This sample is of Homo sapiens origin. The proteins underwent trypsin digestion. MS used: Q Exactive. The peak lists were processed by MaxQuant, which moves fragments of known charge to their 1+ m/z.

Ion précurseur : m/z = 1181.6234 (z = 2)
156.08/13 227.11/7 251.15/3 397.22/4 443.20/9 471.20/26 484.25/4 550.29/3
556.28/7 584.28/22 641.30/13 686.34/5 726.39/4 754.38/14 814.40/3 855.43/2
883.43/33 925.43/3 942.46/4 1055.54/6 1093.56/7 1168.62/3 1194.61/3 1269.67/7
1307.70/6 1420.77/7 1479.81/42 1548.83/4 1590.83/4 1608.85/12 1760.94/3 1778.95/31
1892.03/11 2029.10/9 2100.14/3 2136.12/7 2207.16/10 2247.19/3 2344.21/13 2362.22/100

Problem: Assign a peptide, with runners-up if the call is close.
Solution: DFAHLGLEPITLLQQTTSGLAH
Confidence: 99%

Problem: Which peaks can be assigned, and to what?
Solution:
y1: 156.08
y2: 227.11
y4: 397.22
y5: 484.25
y7: 686.34
y8: 814.40
y9: 942.46
y10: 1055.54
y11: 1168.62
y12: 1269.67
y14: 1479.81
y15: 1608.85
y17: 1778.95
y18: 1892.03
y19: 2029.10
y20: 2100.14
y21: 2247.19
b4: 471.20
b5: 584.28
b6: 641.30
b7: 754.38
b8: 883.43
b10: 1093.56
b11: 1194.61
b12: 1307.70
b13: 1420.77
b14: 1548.83
b20: 2136.12
b21: 2207.16
y9-NH3: 925.43
y15-H2O: 1590.83
a4: 443.20
a5: 556.28
a7: 726.39
a8: 855.43
precursor: 2362.22
internal HL: 251.15

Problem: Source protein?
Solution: Serine/threonine-protein kinase/endoribonuclease IRE1 (ERN1, O75460), residues 657 to 678.

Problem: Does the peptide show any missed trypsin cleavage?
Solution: None were missed.

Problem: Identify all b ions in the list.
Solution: b4, b5, b6, b7, b8, b10, b11, b12, b13, b14, b20 and b21.